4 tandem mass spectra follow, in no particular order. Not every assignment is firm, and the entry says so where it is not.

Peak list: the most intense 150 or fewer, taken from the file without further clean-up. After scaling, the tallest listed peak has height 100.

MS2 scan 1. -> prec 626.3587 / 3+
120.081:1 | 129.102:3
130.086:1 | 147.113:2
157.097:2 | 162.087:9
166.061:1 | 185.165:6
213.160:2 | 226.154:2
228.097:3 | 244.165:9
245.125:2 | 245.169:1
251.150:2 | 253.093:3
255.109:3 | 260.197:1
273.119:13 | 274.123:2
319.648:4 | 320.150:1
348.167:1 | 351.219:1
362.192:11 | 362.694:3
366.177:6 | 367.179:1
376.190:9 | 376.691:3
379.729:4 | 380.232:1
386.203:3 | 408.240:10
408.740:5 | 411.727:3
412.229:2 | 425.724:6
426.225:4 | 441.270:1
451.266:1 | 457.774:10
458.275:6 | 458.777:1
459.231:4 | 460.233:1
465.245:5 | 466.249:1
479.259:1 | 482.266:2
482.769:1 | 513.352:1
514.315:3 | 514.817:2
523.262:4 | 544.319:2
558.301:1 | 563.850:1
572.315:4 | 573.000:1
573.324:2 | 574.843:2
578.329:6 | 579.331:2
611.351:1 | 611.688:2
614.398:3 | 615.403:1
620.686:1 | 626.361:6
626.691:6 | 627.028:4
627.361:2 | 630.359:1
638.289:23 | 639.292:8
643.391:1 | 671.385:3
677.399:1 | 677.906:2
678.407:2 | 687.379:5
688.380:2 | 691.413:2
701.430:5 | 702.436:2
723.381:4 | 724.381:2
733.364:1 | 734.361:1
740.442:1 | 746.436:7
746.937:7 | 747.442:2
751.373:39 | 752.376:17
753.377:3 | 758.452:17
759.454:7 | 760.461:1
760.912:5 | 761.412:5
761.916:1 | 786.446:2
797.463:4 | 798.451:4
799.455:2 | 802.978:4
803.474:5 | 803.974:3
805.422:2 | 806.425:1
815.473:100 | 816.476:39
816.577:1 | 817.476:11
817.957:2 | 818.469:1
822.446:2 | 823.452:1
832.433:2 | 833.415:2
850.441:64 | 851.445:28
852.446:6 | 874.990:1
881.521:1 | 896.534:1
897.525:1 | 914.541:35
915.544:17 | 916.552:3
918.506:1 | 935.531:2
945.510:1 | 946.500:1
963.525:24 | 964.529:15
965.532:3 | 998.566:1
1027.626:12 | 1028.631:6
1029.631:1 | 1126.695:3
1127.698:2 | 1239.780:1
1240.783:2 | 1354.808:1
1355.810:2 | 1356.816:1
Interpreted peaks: y(1) at 147.113, y(2) at 244.165, y(4) at 513.352, y(5) at 614.398, y(6) at 701.430, y(6)++ at 351.219, y(7) at 758.452, y(7)++ at 379.729, y(8) at 815.473, y(8)++ at 408.240, y(9) at 914.541, y(9)++ at 457.774, y(10) at 1027.626, y(10)++ at 514.315, y(11) at 1126.695, y(11)++ at 563.850, y(12) at 1239.780, y(13) at 1354.808, y(13)++ at 677.906, y(14)++ at 746.436, y(15)++ at 802.978, b(2) at 273.119, b(3) at 386.203, b(4) at 523.262, b(5) at 638.289, b(5)++ at 319.648, b(6) at 751.373, b(6)++ at 376.190, b(7) at 850.441, b(7)++ at 425.724, b(8) at 963.525, b(8)++ at 482.266, b(14)++ at 760.912, y(1)-H2O at 129.102, y(1)-NH3 at 130.086, y(2)-H2O at 226.154, y(7)-H2O at 740.442, y(8)-H2O at 797.463, y(8)-NH3 at 798.451, y(9)-H2O at 896.534, b(2)-H2O at 255.109, b(6)-H2O at 733.364, b(7)-H2O at 832.433, b(7)-NH3 at 833.415, b(8)-H2O at 945.510, b(8)-NH3 at 946.500, a(2) at 245.125, a(6) at 723.381, a(7) at 822.446, a(8) at 935.531, precursor-NH3+++ at 620.686, precursor+++ at 626.361, internal VG at 157.097, internal IV-CO at 185.165, internal IV at 213.160, internal IH at 251.150, internal HD at 253.093, internal IHD at 366.177, internal DIVL at 441.270, internal STRI at 458.275, internal HDIV at 465.245, internal IHDI at 479.259, y(2) iso1 at 245.169, b(2) iso1 at 274.123, b(5)++ iso1 at 320.150, internal IHD iso1 at 367.179, b(6)++ iso1 at 376.691, y(7)++ iso1 at 380.232, y(8)++ iso1 at 408.740, b(7)++ iso1 at 426.225, internal HDIV iso1 at 466.249, b(8)++ iso1 at 482.769, y(10)++ iso1 at 514.817, y(5) iso1 at 615.403, precursor+++ iso1 at 626.691, precursor+++ iso2 at 627.028, precursor+++ iso3 at 627.361, b(5) iso1 at 639.292, y(13)++ iso1 at 678.407, y(6) iso1 at 702.436, a(6) iso1 at 724.381, b(6)-H2O iso1 at 734.361, y(14)++ iso1 at 746.937, y(14)++ iso2 at 747.442, b(6) iso1 at 752.376, b(6) iso2 at 753.377, y(7) iso1 at 759.454, y(7) iso2 at 760.461, b(14)++ iso1 at 761.412, b(14)++ iso2 at 761.916, y(8)-NH3 iso1 at 799.455, y(15)++ iso1 at 803.474, y(15)++ iso2 at 803.974, y(8) iso1 at 816.476, y(8) iso2 at 817.476, a(7) iso1 at 823.452, b(7) iso1 at 851.445, b(7) iso2 at 852.446, y(9) iso1 at 915.544, y(9) iso2 at 916.552, b(8) iso1 at 964.529, b(8) iso2 at 965.532, y(10) iso1 at 1028.631, y(10) iso2 at 1029.631, y(11) iso1 at 1127.698, y(12) iso1 at 1240.783, y(13) iso1 at 1355.810, y(13) iso2 at 1356.816
Sequence: [Carbamidomethyl]-SQIHDIVLVGGSTRIPK
ID confidence: 70%

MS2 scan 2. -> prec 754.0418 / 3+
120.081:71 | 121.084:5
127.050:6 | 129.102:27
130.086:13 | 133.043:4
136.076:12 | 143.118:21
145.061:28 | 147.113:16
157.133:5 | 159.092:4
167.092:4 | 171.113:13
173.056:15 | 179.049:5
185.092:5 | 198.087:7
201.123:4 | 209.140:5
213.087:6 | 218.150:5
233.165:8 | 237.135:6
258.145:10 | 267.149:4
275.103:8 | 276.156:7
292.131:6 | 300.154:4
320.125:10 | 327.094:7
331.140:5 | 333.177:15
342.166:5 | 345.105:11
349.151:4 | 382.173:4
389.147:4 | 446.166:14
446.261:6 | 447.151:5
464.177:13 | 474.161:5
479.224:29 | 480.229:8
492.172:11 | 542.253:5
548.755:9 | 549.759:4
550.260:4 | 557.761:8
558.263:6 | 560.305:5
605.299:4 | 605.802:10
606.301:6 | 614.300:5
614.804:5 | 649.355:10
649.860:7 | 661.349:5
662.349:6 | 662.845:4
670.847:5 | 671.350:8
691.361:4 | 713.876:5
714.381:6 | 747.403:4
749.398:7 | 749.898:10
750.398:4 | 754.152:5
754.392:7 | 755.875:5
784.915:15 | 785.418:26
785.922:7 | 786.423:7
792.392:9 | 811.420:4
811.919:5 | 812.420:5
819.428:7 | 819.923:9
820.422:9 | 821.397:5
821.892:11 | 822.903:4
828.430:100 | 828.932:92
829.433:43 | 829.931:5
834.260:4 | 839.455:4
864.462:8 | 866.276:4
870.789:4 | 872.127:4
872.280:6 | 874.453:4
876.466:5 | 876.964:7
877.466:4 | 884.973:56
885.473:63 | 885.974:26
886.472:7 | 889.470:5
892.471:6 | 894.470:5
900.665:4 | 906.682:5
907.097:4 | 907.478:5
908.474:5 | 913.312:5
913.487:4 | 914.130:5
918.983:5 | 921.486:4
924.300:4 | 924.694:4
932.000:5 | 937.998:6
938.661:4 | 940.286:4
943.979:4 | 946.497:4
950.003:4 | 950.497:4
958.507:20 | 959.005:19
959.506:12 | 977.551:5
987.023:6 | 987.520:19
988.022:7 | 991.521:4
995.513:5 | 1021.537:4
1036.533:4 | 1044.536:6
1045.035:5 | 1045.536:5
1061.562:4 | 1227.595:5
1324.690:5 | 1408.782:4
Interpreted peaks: y(1) at 147.113, y(2) at 276.156, y(3) at 333.177, y(3)++ at 167.092, y(4) at 446.261, y(5) at 560.305, y(6) at 661.349, y(7) at 792.392, y(11)++ at 649.355, y(12)++ at 713.876, y(13)++ at 749.398, y(14)++ at 784.915, y(15)++ at 828.430, y(16)++ at 884.973, y(17)++ at 958.507, y(18)++ at 987.023, y(19)++ at 1044.536, b(2) at 173.056, b(4) at 345.105, b(5) at 492.172, y(1)-H2O at 129.102, y(1)-NH3 at 130.086, y(2)-H2O at 258.145, y(15)-H2O++ at 819.428, y(15)-NH3++ at 819.923, y(16)-NH3++ at 876.466, b(4)-H2O at 327.094, b(5)-H2O at 474.161, a(2) at 145.061, a(5) at 464.177, internal LG-CO at 143.118, internal LG at 171.113, internal IS at 201.123, internal HV-CO at 209.140, internal HV at 237.135, internal LGE at 300.154, internal N[Deamidated]GF at 320.125, imm F at 120.081, imm F iso1 at 121.084, y(11)++ iso1 at 649.860, y(12)++ iso1 at 714.381, y(13)++ iso1 at 749.898, y(13)++ iso2 at 750.398, y(14)++ iso1 at 785.418, y(14)++ iso2 at 785.922, y(14)++ iso3 at 786.423, y(15)-NH3++ iso1 at 820.422, y(15)++ iso1 at 828.932, y(15)++ iso2 at 829.433, y(15)++ iso3 at 829.931, y(16)-NH3++ iso1 at 876.964, y(16)-NH3++ iso2 at 877.466, y(16)++ iso1 at 885.473, y(16)++ iso2 at 885.974, y(16)++ iso3 at 886.472, y(17)++ iso1 at 959.005, y(17)++ iso2 at 959.506, y(19)++ iso1 at 1045.035, y(19)++ iso2 at 1045.536
Sequence: DGN[Deamidated]GFISAAELRHVMTNLGEK
ID confidence: 95%
Explained intensity: 65%
Protein match: Calmodulin isoform X1 (LOC113505800, A0A7E5WVW2)

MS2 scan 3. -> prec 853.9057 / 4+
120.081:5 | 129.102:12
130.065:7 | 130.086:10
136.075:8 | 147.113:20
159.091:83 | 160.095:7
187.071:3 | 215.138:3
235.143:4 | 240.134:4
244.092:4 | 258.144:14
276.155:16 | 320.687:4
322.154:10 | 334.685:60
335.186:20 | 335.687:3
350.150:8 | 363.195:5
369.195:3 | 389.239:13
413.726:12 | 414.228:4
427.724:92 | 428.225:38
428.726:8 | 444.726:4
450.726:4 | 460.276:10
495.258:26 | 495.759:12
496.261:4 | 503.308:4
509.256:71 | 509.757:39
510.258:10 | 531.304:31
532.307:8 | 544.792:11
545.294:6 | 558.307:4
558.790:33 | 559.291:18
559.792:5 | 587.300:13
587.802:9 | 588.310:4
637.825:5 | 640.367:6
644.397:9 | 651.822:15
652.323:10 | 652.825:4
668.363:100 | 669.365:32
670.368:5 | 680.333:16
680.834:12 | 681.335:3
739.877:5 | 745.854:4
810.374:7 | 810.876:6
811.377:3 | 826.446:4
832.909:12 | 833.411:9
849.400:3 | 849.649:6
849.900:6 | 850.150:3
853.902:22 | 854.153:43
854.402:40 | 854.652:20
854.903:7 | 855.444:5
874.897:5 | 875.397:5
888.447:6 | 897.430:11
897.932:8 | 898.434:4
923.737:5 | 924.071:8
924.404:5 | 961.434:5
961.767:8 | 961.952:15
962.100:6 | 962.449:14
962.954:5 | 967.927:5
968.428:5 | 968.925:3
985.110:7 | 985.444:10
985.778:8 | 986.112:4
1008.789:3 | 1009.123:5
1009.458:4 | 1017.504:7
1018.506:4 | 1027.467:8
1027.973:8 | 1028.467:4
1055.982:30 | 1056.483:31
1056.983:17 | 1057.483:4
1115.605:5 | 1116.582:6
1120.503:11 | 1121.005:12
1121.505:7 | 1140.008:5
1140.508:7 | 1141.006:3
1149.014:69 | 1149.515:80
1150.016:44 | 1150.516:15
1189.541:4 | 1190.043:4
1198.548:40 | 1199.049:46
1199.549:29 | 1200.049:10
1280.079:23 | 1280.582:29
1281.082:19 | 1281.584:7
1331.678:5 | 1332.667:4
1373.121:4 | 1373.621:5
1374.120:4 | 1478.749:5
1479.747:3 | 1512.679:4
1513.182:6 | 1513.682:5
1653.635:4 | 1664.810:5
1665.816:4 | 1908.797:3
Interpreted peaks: y(1) at 147.113, y(2) at 276.155, y(3) at 389.239, y(4) at 460.276, y(6) at 644.397, y(10) at 1115.605, y(10)++ at 558.307, y(12) at 1331.678, y(13) at 1478.749, y(13)++ at 739.877, y(15) at 1664.810, y(15)++ at 832.909, y(16)++ at 897.430, y(17)++ at 961.952, y(18)++ at 1027.467, y(19)++ at 1055.982, y(20)++ at 1120.503, y(21)++ at 1149.014, y(22)++ at 1198.548, y(23)++ at 1280.079, y(24)++ at 1373.121, b(4) at 531.304, b(5) at 668.363, b(5)++ at 334.685, b(6)++ at 427.724, b(7) at 1017.504, b(7)++ at 509.256, b(8) at 1116.582, b(8)++ at 558.790, b(9)++ at 587.300, b(10)++ at 651.822, b(11)++ at 680.333, b(12)++ at 745.854, b(13)++ at 810.374, b(14)++ at 874.897, b(16)++ at 967.927, b(23)+++ at 923.737, b(24)+++ at 961.434, b(25)+++ at 985.110, b(26)++ at 1512.679, b(26)+++ at 1008.789, y(1)-H2O at 129.102, y(1)-NH3 at 130.086, y(2)-H2O at 258.144, y(21)-H2O++ at 1140.008, y(22)-H2O++ at 1189.541, a(4) at 503.308, a(5) at 640.367, precursor-H2O++++ at 849.400, precursor-NH3++++ at 849.649, precursor++++ at 853.902, internal GE at 187.071, internal GEG at 244.092, internal WY-CO at 322.154, internal WY at 350.150, imm F at 120.081, imm Y at 136.075, imm W at 159.091, imm W iso1 at 160.095, b(5)++ iso1 at 335.186, b(5)++ iso2 at 335.687, b(6)++ iso1 at 428.225, b(6)++ iso2 at 428.726, b(7)++ iso1 at 509.757, b(7)++ iso2 at 510.258, b(4) iso1 at 532.307, b(8)++ iso1 at 559.291, b(8)++ iso2 at 559.792, b(9)++ iso1 at 587.802, b(9)++ iso2 at 588.310, b(10)++ iso1 at 652.323, b(10)++ iso2 at 652.825, b(5) iso1 at 669.365, b(5) iso2 at 670.368, b(11)++ iso1 at 680.834, b(11)++ iso2 at 681.335, b(13)++ iso1 at 810.876, b(13)++ iso2 at 811.377, y(15)++ iso1 at 833.411, precursor-NH3++++ iso1 at 849.900, precursor-NH3++++ iso2 at 850.150, precursor++++ iso1 at 854.153, precursor++++ iso2 at 854.402, precursor++++ iso3 at 854.652, b(14)++ iso1 at 875.397, y(16)++ iso1 at 897.932, y(16)++ iso2 at 898.434, b(23)+++ iso1 at 924.071, b(23)+++ iso2 at 924.404, b(24)+++ iso1 at 961.767, b(24)+++ iso2 at 962.100, y(17)++ iso1 at 962.449, y(17)++ iso2 at 962.954, b(16)++ iso1 at 968.428, b(16)++ iso2 at 968.925, b(25)+++ iso1 at 985.444, b(25)+++ iso2 at 985.778, b(25)+++ iso3 at 986.112, b(26)+++ iso1 at 1009.123, b(26)+++ iso2 at 1009.458, b(7) iso1 at 1018.506, y(18)++ iso1 at 1027.973, y(18)++ iso2 at 1028.467, y(19)++ iso1 at 1056.483, y(19)++ iso2 at 1056.983, y(19)++ iso3 at 1057.483, y(20)++ iso1 at 1121.005, y(20)++ iso2 at 1121.505, y(21)-H2O++ iso1 at 1140.508, y(21)-H2O++ iso2 at 1141.006, y(21)++ iso1 at 1149.515, y(21)++ iso2 at 1150.016, y(21)++ iso3 at 1150.516, y(22)-H2O++ iso1 at 1190.043, y(22)++ iso1 at 1199.049, y(22)++ iso2 at 1199.549, y(22)++ iso3 at 1200.049, y(23)++ iso1 at 1280.582, y(23)++ iso2 at 1281.082, y(23)++ iso3 at 1281.584, y(24)++ iso1 at 1373.621, y(24)++ iso2 at 1374.120, y(13) iso1 at 1479.747, b(26)++ iso1 at 1513.182, b(26)++ iso2 at 1513.682, y(15) iso1 at 1665.816
Sequence: [Carbamidomethyl]-RAFVHWYVGEGMEEGEFSEAREDLAALEK
ID confidence: 35%
Alternatives: RAFVH[Carbamidomethyl]WYVGEGMEEGEFSEAREDLAALEK (confidence 15%)
Too few site-determining ions to place the modification firmly.

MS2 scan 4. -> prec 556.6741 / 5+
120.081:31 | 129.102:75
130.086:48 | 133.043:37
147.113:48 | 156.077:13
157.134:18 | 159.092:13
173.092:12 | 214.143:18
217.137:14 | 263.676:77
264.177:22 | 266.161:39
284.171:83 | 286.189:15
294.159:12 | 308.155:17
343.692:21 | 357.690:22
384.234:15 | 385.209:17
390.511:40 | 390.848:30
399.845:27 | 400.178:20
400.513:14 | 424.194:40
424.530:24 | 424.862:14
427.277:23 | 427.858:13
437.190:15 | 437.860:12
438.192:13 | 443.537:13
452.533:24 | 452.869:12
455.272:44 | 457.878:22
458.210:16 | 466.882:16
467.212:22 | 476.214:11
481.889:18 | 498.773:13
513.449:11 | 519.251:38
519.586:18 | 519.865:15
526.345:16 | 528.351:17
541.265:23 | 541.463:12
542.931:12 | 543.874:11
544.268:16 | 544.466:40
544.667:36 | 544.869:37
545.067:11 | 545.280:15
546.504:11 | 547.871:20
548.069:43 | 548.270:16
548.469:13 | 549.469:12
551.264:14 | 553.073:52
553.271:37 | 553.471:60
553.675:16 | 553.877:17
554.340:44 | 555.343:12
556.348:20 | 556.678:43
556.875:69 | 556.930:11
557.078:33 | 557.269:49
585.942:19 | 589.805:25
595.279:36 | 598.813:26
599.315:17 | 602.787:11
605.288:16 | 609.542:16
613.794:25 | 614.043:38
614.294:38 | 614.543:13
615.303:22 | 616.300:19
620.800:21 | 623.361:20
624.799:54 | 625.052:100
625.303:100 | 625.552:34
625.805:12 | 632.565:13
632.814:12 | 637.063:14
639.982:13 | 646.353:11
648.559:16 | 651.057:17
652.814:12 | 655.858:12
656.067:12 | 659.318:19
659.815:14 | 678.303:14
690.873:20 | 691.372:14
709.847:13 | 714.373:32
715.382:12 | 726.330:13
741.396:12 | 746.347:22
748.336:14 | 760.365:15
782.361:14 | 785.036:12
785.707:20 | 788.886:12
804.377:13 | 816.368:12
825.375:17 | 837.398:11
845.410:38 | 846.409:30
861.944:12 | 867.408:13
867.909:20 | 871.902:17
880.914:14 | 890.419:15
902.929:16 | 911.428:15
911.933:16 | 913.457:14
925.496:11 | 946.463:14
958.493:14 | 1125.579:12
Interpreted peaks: y(1) at 147.113, y(2) at 284.171, y(7) at 925.496, y(8)++ at 498.773, y(12)++ at 709.847, y(13)++ at 760.365, y(15)++ at 867.909, y(16)++ at 911.428, b(3) at 384.234, b(4) at 455.272, b(5) at 554.340, b(6) at 714.373, b(6)++ at 357.690, b(7) at 845.410, b(8) at 958.493, y(1)-H2O at 129.102, y(1)-NH3 at 130.086, y(2)-H2O at 266.161, a(4) at 427.277, a(5) at 526.345, precursor-H2O^5 at 553.073, precursor-NH3^5 at 553.271, precursor^5 at 556.678, imm C(cam) at 133.043, imm W at 159.092, precursor-NH3^5 iso1 at 553.471, precursor-NH3^5 iso2 at 553.675, precursor-NH3^5 iso3 at 553.877, b(5) iso1 at 555.343, precursor^5 iso1 at 556.875, precursor^5 iso2 at 557.078, b(6) iso1 at 715.382, b(7) iso1 at 846.409, y(16)++ iso1 at 911.933
Sequence: VQRAVC[Carbamidomethyl]MLSNTTAIAEAWARLDHK and a calcium ion in place of two protons (+37.947 Da), position not fixed by the fragments
ID confidence: 90%

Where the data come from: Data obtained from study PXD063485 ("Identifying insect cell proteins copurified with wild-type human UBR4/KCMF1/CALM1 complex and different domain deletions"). Biological source: Trichoplusia ni. Sample conditions: strain: High Five cells; material: purified recombinant human UBR4/KCMF1/CALM1 complex with copurified insect proteins; extract: HisTrap affinity and size-exclusion purification. Proteins were cut into peptides with trypsin. The peptide ions were fragmented by HCD; the mass spectrometer was Orbitrap Exploris 480.